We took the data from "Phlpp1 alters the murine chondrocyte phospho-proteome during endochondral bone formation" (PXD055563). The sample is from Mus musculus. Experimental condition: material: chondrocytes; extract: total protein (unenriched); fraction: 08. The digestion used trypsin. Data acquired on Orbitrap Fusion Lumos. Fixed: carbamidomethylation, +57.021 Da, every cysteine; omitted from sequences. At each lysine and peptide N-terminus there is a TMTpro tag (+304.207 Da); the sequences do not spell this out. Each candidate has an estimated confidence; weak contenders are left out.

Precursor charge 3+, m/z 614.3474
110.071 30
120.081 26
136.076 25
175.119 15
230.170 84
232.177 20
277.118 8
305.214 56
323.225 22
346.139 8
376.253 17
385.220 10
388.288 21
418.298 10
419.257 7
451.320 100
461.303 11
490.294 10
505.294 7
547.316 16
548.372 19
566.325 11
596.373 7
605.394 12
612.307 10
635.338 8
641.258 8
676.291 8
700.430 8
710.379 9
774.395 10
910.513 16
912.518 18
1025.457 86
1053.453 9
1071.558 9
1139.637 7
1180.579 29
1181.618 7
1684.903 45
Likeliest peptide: AEGPDVAVDLPK plus a sodium ion in place of a proton (+21.982 Da), site not determined
P(correct): 0.90
Other candidates: none
Species: Mus musculus
Precursor neutral mass: 1840.020 Da
Ion assignments: 305.214: whole tag | 376.253: b1 | 451.320: y1 | 505.294: b2 | 548.372: y2 | 774.395: b5 | 1180.579: b9